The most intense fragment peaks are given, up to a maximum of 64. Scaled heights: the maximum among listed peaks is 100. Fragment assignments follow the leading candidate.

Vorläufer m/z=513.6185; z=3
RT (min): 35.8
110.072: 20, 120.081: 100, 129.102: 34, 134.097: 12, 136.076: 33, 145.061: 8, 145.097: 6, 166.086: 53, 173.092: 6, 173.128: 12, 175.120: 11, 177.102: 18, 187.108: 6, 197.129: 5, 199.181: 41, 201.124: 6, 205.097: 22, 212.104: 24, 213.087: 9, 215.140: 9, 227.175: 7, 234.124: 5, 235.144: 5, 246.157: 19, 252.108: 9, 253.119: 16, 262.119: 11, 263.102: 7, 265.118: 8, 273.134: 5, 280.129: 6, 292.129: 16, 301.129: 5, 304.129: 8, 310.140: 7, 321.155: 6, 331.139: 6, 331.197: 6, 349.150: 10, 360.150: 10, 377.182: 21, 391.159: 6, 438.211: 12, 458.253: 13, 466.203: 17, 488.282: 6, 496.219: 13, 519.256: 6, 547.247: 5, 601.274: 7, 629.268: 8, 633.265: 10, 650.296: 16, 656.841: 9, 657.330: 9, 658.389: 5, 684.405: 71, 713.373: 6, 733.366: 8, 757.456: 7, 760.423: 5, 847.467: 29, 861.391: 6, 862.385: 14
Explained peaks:
ion	m/z
y6	684.405
a2	199.181
immonium Y	136.076
y7	847.467
immonium H	110.072
y2	246.157
internal DVNH	466.203
y1	175.120
y11++	656.841
b2	227.175
y4	488.282
y12++	713.373
Sequence: IIDVNHYPVIEAR (99%)
PTMs: none | Elemental formula: C70H111N19O20 | Monoisotopic mass: 1537.8253 Da | Precursor mass error: +5.4 ppm | Explained intensity: 29% | Cleavages seen: 7 of 12 | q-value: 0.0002 | Observed mass: 1537.834 Da | Order not fixed by the main ion series: D3-H6, P8-V9, I10-E11

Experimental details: Digest: trypsin. Tandem mass spectra were obtained on Q Exactive by means of HCD fragmentation.